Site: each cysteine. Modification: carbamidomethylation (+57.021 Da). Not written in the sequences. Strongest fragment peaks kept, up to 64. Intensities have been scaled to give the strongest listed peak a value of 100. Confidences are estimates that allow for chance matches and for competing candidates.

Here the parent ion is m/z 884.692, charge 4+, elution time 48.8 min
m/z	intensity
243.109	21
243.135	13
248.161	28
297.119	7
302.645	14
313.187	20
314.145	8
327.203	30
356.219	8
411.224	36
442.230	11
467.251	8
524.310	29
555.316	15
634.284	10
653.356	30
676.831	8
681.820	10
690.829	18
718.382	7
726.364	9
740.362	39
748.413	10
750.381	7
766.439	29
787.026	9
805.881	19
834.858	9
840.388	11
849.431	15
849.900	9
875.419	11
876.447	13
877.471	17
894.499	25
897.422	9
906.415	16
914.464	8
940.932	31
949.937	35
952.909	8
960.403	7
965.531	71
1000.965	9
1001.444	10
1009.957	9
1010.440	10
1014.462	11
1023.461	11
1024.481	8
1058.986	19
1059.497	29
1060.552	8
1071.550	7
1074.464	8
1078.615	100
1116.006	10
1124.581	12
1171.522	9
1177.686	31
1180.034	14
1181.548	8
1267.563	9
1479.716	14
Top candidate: LVNLGCAHGHSSFVMSNSFANQVLAQIELYTK (very strong, 99%)
Modified residues: only the fixed ones | Molecular formula: C156H243N43O47S2 | Calculated monoisotopic mass: 3534.7388 Da | Explained intensity: 73% | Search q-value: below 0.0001 | Source protein: Adenosylhomocysteinase (EmuJ_000076900, A0A087VXV3) | Protein positions: 342-373 | Species: Echinococcus multilocularis | Residues whose order the peaks leave open: L1-N3, L4-F13, S16-N17, T31-K32
Peak annotations: {"y2": 248.161, "y3": 411.224, "y4": 524.310, "y5": 653.356, "y6": 766.439, "y7": 894.499, "y8": 965.531, "y9": 1078.615, "y10": 1177.686, "b3": 327.203, "b13 2+": 690.829, "b14": 1479.716, "b14 2+": 740.362, "b15 2+": 805.881, "b17 2+": 906.415, "b18 2+": 949.937, "b19 2+": 1023.461, "b20 2+": 1058.986, "b21 2+": 1116.006, "b22 2+": 1180.034, "b22 3+": 787.026, "y6-H2O": 748.413, "y7-NH3": 877.471, "b13-H2O 2+": 681.820, "b16-H2O 2+": 840.388, "b17-H2O 2+": 897.422, "b18-H2O 2+": 940.932, "b19-H2O 2+": 1014.462, "b22-NH3 2+": 1171.522, "int. NQ": 243.109, "int. IE": 243.135, "int. LAQ": 313.187, "int. ANQ": 314.145, "int. IEL": 356.219, "int. AQIE": 442.230}

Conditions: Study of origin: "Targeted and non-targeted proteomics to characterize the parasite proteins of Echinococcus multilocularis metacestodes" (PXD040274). Sample origin: Echinococcus multilocularis. Sample conditions: material: metacestode vesicle tissue; method: nanoLC C18, Q Exactive, data-dependent label-free. Peptides were produced with trypsin as the protease. MS/MS fragmentation: HCD.